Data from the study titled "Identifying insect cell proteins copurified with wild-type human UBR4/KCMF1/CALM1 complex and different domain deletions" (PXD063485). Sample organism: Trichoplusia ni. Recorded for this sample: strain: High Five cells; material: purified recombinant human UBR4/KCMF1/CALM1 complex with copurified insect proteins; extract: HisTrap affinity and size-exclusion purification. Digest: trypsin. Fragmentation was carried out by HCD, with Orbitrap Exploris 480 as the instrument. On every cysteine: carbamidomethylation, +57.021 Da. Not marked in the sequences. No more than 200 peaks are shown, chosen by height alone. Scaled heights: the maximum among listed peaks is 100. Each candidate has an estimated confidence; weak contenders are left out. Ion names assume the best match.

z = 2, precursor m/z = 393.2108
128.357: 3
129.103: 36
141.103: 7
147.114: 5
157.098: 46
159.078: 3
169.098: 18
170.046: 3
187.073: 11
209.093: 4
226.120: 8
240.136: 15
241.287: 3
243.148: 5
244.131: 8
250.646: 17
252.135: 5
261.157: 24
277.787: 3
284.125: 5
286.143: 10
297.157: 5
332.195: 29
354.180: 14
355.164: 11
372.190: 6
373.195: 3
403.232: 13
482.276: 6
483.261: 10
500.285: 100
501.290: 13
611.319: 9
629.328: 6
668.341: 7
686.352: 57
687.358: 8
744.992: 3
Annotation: 129.103: a2, 141.103: internal PA-CO, 147.114: y1, 157.098: b2, 159.078: internal GE-CO, 169.098: internal PA, 187.073: internal GE, 240.136: internal PAA, 243.148: y2-H2O, 244.131: y2-NH3, 250.646: y5^2, 261.157: y2, 284.125: internal GEP, 286.143: b3, 332.195: y3, 354.180: internal PAAN, 355.164: internal GEPA, 403.232: y4, 483.261: y5-NH3, 500.285: y5, 501.290: y5 13C, 611.319: y6-H2O, 629.328: y6, 668.341: y7-H2O, 686.352: y7, 687.358: y7 13C
Sequence: VGEPAANK
ID confidence: 99%
Alternative assignments: none found
Modified residues: none
Chemical formula: C33H56N10O12
Theoretical neutral mass: 784.4079 Da
Precursor mass error: -1.1 ppm
Share of listed intensity explained: 90%
Bond coverage: 7 of 7
From protein: Uncharacterized protein LOC113494602 (LOC113494602, A0A7E5VKU7)
Residues: 6-13
Organism: Trichoplusia ni
Observed mass: 784.407 Da